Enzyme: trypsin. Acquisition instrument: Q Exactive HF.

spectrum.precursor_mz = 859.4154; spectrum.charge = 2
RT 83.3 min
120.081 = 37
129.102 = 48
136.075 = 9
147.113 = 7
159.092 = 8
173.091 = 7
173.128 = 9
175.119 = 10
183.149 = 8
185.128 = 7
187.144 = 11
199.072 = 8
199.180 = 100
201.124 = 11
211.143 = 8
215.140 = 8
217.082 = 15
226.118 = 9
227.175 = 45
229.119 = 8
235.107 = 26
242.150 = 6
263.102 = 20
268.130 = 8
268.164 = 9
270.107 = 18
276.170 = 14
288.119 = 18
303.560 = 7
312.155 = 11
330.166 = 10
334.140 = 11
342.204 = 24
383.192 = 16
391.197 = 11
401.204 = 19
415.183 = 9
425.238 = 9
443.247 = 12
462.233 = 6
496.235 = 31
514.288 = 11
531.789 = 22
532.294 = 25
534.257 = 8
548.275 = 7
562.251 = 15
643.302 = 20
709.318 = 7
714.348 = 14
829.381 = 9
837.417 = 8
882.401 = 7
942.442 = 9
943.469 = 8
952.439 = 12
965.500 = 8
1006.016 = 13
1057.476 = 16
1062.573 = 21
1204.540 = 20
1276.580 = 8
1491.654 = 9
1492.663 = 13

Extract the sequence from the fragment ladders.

The precursor ion (m/z 859.4154, charge 2+) has a neutral mass of 1716.816 Da.

y ladder, read from the C-terminal end, beginning with water plus a proton (19.018):
y 496.235: +477.217 = a stretch that the mass alone does not identify
y 643.302: +147.067 = F
y 714.348: +71.046 = A
y 829.381: +115.033 = D
y 1057.476: +228.095 = a gap that may be D + L/I, or E + V, or M + P, or N + N (this step gives no order)
y 1204.540: +147.064 = F
y 1491.654: +287.114 = a gap that may be C(+71.04) + L/I, or T + W (this step gives no order)
From the final y ion to the whole peptide (MH+): 226.17 = a gap consistent with L/I + L/I

In the b series, reading runs from the N-terminus and begins at a proton (1.007):
b2 227.175: +226.168 = a gap consistent with L/I + L/I
b3 342.204: +115.029 = D
b4 443.247: +101.043 = T
b5 514.288: +71.041 = A

These steps get as far as <226.168>DTAF<228.095>DAF<477.217>, leaving the gaps open.

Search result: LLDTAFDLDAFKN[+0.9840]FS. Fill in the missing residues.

226.168 Da is LL, whose residues add up to 226.168.
228.095 Da is DL, whose residues add up to 228.111.
477.217 Da is KN[+0.9840]FS, whose residues add up to 477.222.
Whole peptide: calculated 1716.825 Da, measured 1716.816.

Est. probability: 98%
Identified fragments:
120.081 immonium F
173.091 int TA
199.072 int DT-H2O
199.180 a2
217.082 int DT
227.175 b2
235.107 y2-H2O
263.102 int FD
270.107 int DTA-H2O
276.170 int FK
288.119 int DTA
312.155 int LDT-H2O
330.166 int LDT
334.140 int AFD
342.204 b3
391.197 int FKN[+0.9840]
415.183 y7++
425.238 b4-H2O
443.247 b4
462.233 int DAFK
496.235 y4
514.288 b5
643.302 y5
714.348 y6
829.381 y7
942.442 y8
1057.476 y9
1204.540 y10
1491.654 y13
1492.663 y13 isotope